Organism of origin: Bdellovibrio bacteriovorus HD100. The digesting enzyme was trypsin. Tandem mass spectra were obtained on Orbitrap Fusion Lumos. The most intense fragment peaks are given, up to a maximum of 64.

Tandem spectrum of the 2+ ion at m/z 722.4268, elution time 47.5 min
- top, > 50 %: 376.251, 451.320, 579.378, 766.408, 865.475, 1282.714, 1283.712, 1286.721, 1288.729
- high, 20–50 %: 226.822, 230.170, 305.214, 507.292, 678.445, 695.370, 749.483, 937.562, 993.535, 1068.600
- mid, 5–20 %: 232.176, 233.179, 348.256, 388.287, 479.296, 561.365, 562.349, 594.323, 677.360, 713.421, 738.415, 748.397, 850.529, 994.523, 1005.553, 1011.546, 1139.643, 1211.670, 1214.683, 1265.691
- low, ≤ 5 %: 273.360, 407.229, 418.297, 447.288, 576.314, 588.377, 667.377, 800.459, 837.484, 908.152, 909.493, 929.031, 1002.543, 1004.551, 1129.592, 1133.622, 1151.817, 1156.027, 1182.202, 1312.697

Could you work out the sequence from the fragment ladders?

From precursor m/z 722.4268 and charge 2+, the neutral mass comes to 1442.839 Da.

We read the y series from the C-terminus, starting from water plus a proton (19.018):
y1 451.320: +432.302 = K(+304.21)
y2 579.378: +128.058 = Q
y3 678.445: +99.067 = V
y4 749.483: +71.038 = A
y5 850.529: +101.046 = T
y6 937.562: +87.033 = S
y7 1068.600: +131.038 = M
Last y ion to whole peptide (MH+): 375.25 = A with the terminal +304.21

b series read N-terminus first; origin at a proton (1.007):
b1 376.251: +375.244 = A with the terminal +304.21
b2 507.292: +131.041 = M
b3 594.323: +87.031 = S
b4 695.370: +101.047 = T
b5 766.408: +71.038 = A
b6 865.475: +99.067 = V
b7 993.535: +128.060 = Q
Last b ion to MH+ minus water: 432.30 = K(+304.21)

Matched peptide: [TMTpro]-AMSTAVQK[TMTpro]. Calculated mass: 1442.841 Da.

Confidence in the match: 0.99
What each peak is: 305.214 (intact tag); 348.256 (a1); 376.251 (b1); 451.320 (y1); 479.296 (a2); 507.292 (b2); 561.365 (y2-H2O); 562.349 (y2-NH3); 576.314 (b3-H2O); 579.378 (y2); 594.323 (b3); 667.377 (a4); 677.360 (b4-H2O); 678.445 (y3); 695.370 (b4); 713.421 (parent-H2O^2); 738.415 (a5); 748.397 (b5-H2O); 749.483 (y4); 766.408 (b5); 837.484 (a6); 850.529 (y5); 865.475 (b6); 937.562 (y6); 993.535 (b7); 1068.600 (y7)